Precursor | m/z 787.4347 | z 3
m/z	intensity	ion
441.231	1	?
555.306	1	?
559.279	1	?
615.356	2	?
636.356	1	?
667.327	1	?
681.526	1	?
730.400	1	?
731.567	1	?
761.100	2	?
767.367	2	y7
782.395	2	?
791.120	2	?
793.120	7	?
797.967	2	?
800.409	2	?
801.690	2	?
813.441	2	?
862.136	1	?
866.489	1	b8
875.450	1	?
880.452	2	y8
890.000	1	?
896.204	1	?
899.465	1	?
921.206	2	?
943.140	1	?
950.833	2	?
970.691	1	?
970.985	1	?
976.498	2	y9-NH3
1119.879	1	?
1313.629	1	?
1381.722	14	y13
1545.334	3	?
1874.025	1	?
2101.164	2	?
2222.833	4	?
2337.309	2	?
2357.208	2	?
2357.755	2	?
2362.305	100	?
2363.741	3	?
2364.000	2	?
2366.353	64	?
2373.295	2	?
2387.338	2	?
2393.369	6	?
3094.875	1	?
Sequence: LFNLHLAGLPPGHILFSGVSDR 60%; or something else 40%

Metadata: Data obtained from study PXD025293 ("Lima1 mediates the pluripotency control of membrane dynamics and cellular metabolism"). The sample was obtained from Mus musculus. Experimental condition: treatment: proximity-dependent biotinylation of Lima1 interactors; extract: anti-biotin antibody enrichment of biotinylated peptides. Digestion: trypsin. Spectrometer: timsTOF Pro. Multiply charged fragments may be listed at their singly charged m/z, since the data were charge-deconvoluted.